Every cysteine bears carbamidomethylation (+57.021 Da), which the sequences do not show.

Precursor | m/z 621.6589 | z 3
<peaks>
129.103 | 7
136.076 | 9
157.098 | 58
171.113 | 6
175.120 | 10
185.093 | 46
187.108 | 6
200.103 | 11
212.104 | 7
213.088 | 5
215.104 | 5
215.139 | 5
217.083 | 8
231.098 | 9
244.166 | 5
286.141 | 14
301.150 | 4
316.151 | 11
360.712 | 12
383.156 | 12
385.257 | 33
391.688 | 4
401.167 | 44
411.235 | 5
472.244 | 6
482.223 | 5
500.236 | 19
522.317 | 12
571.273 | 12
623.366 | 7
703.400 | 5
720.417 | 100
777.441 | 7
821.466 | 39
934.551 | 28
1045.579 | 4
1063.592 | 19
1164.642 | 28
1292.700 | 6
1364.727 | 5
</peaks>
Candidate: (+26)-SATDVAQTELTPTHPIR, 90%
Modifications: an acetaldehyde adduct on the N-terminus | Matched intensity: 92% | Backbone bonds with an ion: 14 of 16 | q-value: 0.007 | Measured neutral mass: 1861.955 Da
Fragment annotation:
<peaks>
129.103 | 7 <?>
136.076 | 9 <?>
157.098 | 58 <a2>
171.113 | 6 <internal-VA>
175.120 | 10 <y1>
185.093 | 46 <b2>
187.108 | 6 <internal-DV-CO>
200.103 | 11 <internal-AQ>
212.104 | 7 <?>
213.088 | 5 <internal-TE-H2O>
215.104 | 5 <internal-DV>
215.139 | 5 <internal-LT>
217.083 | 8 <internal-TD>
231.098 | 9 <internal-TE>
244.166 | 5 <?>
286.141 | 14 <b3>
301.150 | 4 <internal-AQT>
316.151 | 11 <internal-TDV>
360.712 | 12 <y6(2+)>
383.156 | 12 <b4-H2O>
385.257 | 33 <y3>
391.688 | 4 <?>
401.167 | 44 <b4>
411.235 | 5 <y7(2+)>
472.244 | 6 <a5>
482.223 | 5 <b5-H2O>
500.236 | 19 <b5>
522.317 | 12 <y4>
571.273 | 12 <b6>
623.366 | 7 <y5>
703.400 | 5 <?>
720.417 | 100 <y6>
777.441 | 7 <?>
821.466 | 39 <y7>
934.551 | 28 <y8>
1045.579 | 4 <y9-H2O>
1063.592 | 19 <y9>
1164.642 | 28 <y10>
1292.700 | 6 <y11>
1364.727 | 5 <?>
</peaks>

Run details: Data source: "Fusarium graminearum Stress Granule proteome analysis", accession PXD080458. Derived from Fusarium graminearum. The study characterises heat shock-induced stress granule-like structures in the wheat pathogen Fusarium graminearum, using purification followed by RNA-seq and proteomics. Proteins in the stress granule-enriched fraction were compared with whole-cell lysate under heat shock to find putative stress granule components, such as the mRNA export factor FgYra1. The sample: extract: stress granule-enriched fraction. The proteins had been digested by trypsin. Tandem mass spectra were obtained on Q Exactive.